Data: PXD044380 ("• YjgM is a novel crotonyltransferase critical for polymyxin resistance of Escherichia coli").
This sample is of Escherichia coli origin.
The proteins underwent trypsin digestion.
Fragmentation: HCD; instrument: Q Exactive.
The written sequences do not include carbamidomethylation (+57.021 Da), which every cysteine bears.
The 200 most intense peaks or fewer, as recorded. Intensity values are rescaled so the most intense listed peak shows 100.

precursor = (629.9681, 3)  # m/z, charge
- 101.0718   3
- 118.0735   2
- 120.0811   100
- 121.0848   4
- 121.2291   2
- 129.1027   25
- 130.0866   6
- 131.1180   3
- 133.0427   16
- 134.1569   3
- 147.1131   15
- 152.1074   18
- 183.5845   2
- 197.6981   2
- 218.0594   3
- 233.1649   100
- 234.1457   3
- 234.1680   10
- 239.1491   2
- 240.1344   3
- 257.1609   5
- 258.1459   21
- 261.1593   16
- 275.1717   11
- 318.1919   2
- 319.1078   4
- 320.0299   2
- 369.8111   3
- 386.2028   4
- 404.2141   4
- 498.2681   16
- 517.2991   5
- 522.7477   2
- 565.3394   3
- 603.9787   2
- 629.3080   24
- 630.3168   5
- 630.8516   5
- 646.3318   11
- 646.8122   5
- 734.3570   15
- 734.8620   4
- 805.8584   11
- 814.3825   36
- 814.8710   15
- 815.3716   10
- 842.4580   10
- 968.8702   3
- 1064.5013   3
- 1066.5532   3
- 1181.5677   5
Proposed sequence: FICGTQDSHK[Crotonyl]ELEQK
Est. probability: 99%
Other candidates: n/a
Modifications: crotonylation on K10; Chemical formula: C81H126N22O28S; Mass error: -0.4 ppm; Organism: Escherichia coli; Residues the ladder does not order: F1-I2, G4-Q6, S8-H9, K10-E11
Ions assigned:
ion	m/z
y1	147.1131
y2	275.1717
y3	404.2141
y4	517.2991
y6	842.4580
y8	1066.5532
y9	1181.5677
y12(2+)	734.3570
y13(2+)	814.3825
b2	261.1593
y1-H2O	129.1027
y1-NH3	130.0866
y2-H2O	257.1609
y2-NH3	258.1459
y3-H2O	386.2028
y10-NH3(2+)	646.8122
y13-NH3(2+)	805.8584
a2	233.1649
internal CG	218.0594
internal CGT	319.1078
immonium Q	101.0718
immonium F	120.0811
immonium C(cam)	133.0427
immonium F+i	121.0848
a2+i	234.1680
y12(2+)+i	734.8620